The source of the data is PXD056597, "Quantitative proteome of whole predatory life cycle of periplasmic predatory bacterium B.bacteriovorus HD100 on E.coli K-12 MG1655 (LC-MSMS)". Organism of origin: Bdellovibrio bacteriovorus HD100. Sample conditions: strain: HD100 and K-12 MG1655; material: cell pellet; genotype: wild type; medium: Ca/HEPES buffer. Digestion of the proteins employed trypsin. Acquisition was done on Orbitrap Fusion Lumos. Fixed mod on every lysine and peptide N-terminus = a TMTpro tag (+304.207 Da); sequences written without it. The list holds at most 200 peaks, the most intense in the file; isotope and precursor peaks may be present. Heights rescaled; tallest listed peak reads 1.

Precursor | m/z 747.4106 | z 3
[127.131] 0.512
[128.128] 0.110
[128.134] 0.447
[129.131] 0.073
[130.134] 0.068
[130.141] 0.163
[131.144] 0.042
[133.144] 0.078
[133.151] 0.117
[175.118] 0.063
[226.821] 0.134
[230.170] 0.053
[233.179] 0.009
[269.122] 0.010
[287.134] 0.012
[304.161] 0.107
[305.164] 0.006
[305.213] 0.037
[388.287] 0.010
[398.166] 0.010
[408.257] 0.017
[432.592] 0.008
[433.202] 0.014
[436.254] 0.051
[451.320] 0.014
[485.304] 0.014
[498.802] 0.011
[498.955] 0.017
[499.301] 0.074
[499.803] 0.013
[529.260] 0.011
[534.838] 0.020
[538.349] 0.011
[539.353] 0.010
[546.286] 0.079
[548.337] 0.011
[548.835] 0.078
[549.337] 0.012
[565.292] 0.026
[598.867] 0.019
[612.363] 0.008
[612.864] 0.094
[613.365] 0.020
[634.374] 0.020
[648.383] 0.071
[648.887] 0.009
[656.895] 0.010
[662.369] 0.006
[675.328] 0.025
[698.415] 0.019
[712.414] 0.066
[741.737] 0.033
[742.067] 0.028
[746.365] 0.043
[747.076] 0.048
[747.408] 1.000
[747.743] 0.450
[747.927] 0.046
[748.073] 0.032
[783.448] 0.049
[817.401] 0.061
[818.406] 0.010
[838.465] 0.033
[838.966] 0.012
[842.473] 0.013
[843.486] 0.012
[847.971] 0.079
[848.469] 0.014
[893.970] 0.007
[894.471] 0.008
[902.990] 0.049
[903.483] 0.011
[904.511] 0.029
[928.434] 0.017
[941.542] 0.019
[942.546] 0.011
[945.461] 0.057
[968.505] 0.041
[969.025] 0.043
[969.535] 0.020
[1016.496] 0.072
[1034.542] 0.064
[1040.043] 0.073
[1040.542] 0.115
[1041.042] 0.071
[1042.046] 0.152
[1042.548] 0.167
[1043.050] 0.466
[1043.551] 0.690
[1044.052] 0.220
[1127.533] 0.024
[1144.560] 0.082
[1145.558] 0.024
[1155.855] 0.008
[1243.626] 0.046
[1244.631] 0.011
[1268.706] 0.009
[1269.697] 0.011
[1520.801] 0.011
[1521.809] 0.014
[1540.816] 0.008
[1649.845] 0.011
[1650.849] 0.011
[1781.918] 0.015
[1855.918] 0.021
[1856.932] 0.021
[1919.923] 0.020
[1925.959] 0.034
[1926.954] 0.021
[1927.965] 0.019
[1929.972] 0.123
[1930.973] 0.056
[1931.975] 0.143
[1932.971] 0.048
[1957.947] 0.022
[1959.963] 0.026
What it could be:
#1 MEKVQAQAAELEER - 99%
PTMs: only the fixed ones
Elemental formula: C83[13C]14H164N22[15N]4O31S
Monoisotopic mass: 2239.2128 Da
Error: -1.2 ppm
Share of listed intensity explained: 58%
Bond coverage: 12 of 13
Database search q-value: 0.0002
Protein match: Small ribosomal subunit protein uS5 (rpsE, Q6MJ29)
Location: 1-14
Assigned peaks: 747.408 -> parent^3+; 127.131 -> reporter; 747.743 -> parent^3+ isotope; 128.134 -> reporter; 130.141 -> reporter; 133.151 -> reporter; 128.128 -> reporter; 304.161 -> y2; 612.864 -> b5^2+; 1144.560 -> y10; 546.286 -> y4; 847.971 -> b10^2+; 133.144 -> reporter; 548.835 -> b4^2+; 499.301 -> b3^2+; 129.131 -> reporter; 1016.496 -> y9; 648.383 -> b6^2+; 130.134 -> reporter; 712.414 -> b7^2+; 175.118 -> y1; 817.401 -> y7; 945.461 -> y8; 436.254 -> b1; 783.448 -> b9^2+; 902.990 -> y13^2+; 1243.626 -> y11; 969.025 -> b12^2+; 131.144 -> reporter; 305.213 -> tag ion; 741.737 -> parent-NH3^3+; 838.465 -> y12^2+; 748.073 -> parent^3+ 2nd isotope; 904.511 -> b11^2+; 742.067 -> parent-NH3^3+ isotope; 565.292 -> b2; 675.328 -> y5; 1145.558 -> y10 isotope; 1127.533 -> y10-NH3; 613.365 -> b5^2+ isotope; 928.434 -> y8-NH3; 408.257 -> a1; 848.469 -> b10^2+ isotope; 433.202 -> y3; 499.803 -> b3^2+ isotope; 287.134 -> y2-NH3; 838.966 -> y12^2+ isotope; 549.337 -> b4^2+ isotope; 1244.631 -> y11 isotope; 529.260 -> y4-NH3; 818.406 -> y7 isotope; 648.887 -> b6^2+ isotope; 305.164 -> y2 isotope